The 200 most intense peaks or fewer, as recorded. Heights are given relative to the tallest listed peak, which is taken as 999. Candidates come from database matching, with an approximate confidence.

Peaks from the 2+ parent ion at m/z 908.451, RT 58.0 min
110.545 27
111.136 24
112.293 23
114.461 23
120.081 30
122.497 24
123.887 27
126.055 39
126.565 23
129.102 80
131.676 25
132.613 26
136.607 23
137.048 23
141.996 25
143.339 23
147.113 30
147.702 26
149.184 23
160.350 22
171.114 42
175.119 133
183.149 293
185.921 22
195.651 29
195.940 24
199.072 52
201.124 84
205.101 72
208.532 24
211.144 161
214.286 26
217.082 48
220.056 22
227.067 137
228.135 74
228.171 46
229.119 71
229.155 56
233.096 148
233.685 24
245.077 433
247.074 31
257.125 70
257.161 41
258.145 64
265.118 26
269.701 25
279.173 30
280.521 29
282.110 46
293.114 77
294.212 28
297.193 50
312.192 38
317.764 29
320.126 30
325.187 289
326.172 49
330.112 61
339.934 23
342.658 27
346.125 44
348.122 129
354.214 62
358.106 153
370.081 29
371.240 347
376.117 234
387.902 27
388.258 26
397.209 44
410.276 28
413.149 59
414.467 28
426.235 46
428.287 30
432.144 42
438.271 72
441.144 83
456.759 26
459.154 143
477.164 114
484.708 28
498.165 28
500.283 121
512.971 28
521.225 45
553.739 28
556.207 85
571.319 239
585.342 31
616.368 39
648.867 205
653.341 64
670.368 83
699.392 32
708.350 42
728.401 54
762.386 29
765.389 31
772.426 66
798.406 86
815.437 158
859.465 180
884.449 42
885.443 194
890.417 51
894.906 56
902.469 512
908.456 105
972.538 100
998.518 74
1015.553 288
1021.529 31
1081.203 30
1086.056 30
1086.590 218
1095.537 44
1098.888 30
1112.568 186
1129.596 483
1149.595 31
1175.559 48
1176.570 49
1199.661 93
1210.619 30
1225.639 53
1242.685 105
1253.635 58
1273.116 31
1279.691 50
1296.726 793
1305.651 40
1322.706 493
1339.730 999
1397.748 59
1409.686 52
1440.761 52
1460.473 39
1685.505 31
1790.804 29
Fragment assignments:
ion	m/z
y_1	175.12
y_3	371.24
y_4	500.28
y_5	571.32
y_6	728.40
y_7	815.44
y_8	902.47
y_9	1015.55
y_10	1129.60
y_11	1242.69
y_12	1339.73
y_12^2	670.37
b_2	245.08
b_3	376.12
b_4	477.16
y_2-NH3	257.16
y_3-NH3	354.21
y_7-NH3	798.41
y_8-NH3	885.44
y_9-NH3	998.52
y_10-NH3	1112.57
y_12-NH3	1322.71
b_2-H2O	227.07
b_3-H2O	358.11
b_4-H2O	459.15
b_5-H2O	556.21
a_2	217.08
a_3	348.12
internal PL-CO	183.15
internal LS	201.12
internal MT-CO	205.10
internal PL	211.14
internal LN	228.14
internal MT	233.10
internal DM	247.07
internal TPL	312.19
internal PLN	325.19
internal EPV	326.17
internal AEPV	397.21
internal TPLN	426.24
internal PLNL	438.27
Putative peptide: EDMTPLNLSSR[+0.9840]AEPVR, firm, 99%
Elemental formula: C75H126N22O28S | Calculated monoisotopic mass: 1814.8833 Da | Intensity explained: 59% | Bonds covered: 13 of 15 | Protein: Protein Wiz (WIZ, O95785) | Protein positions: 1210-1225 | Measured neutral mass: 1814.887 Da | Stretches of unproven order: E1-D2, P14-V15

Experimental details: Material from Homo sapiens was analysed. Protein cleavage by trypsin. The technique used to fragment the peptides was HCD.